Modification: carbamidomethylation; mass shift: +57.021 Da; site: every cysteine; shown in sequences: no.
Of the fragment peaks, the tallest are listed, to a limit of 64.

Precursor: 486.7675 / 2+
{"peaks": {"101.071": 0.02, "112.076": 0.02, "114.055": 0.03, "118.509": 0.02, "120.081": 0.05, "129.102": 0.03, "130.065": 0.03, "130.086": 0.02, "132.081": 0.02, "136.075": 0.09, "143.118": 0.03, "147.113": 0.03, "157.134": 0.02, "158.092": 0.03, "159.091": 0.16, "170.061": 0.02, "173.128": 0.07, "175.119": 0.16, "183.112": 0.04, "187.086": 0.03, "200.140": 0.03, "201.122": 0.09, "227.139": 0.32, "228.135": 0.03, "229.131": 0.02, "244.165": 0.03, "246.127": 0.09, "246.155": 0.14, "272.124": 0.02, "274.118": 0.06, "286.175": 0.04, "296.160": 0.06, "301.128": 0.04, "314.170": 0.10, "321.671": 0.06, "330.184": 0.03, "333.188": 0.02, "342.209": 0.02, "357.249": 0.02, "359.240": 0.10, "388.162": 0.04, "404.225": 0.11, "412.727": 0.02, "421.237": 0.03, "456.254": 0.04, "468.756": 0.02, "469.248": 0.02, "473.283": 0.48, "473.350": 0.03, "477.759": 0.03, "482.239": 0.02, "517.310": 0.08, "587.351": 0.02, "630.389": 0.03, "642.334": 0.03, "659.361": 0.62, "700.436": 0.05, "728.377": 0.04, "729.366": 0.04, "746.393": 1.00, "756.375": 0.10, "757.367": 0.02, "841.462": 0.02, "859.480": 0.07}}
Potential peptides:
1) (ac)-ALSWNIAR | firm
Modifications: acetylation on the N-terminus; Chemical formula: C44H69N13O12; Precursor mass error: +1.6 ppm; Bonds covered: 7 of 7; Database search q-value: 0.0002; Source protein: NADH dehydrogenase [ubiquinone] 1 alpha subcomplex subunit 6 (AXG93_812s1100, A0A176VZI0); Residues: 2-9; Measured neutral mass: 971.520 Da
Explained peaks: 114.055 [b1] | 158.092 [y1-NH3] | 159.091 [imm. W] | 173.128 [int. LS-CO] | 175.119 [y1] | 183.112 [int. LS-H2O] | 200.140 [int. NI-CO] | 201.122 [int. LS] | 227.139 [b2] | 228.135 [int. NI] | 229.131 [y2-NH3] | 246.155 [y2] | 274.118 [int. SW] | 286.175 [a3] | 296.160 [b3-H2O] | 301.128 [int. WN] | 314.170 [b3] | 321.671 [y5-NH3++] | 330.184 [y5++] | 342.209 [y3-NH3] | 359.240 [y3] | 388.162 [int. SWN] | 421.237 [y7-H2O++] | 456.254 [y4-NH3] | 473.283 [y4] | 477.759 [parent-H2O++] | 482.239 [b4-H2O] | 642.334 [y5-NH3] | 659.361 [y5] | 728.377 [y6-H2O] | 729.366 [y6-NH3] | 746.393 [y6] | 841.462 [y7-H2O] | 859.480 [y7]

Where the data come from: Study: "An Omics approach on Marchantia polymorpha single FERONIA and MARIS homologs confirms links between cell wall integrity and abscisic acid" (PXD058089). Material from Marchantia polymorpha was analysed. The sample: run type: fraction series; material: thallus with rhizoids; pooled conditions: Tak-1, Tak-2, Mpfer-1, Mpmri-1; extract: strong cation exchange fractionation; fraction: SCX fraction 5. Digest: trypsin. MS/MS on Q Exactive Plus, fragmentation by HCD.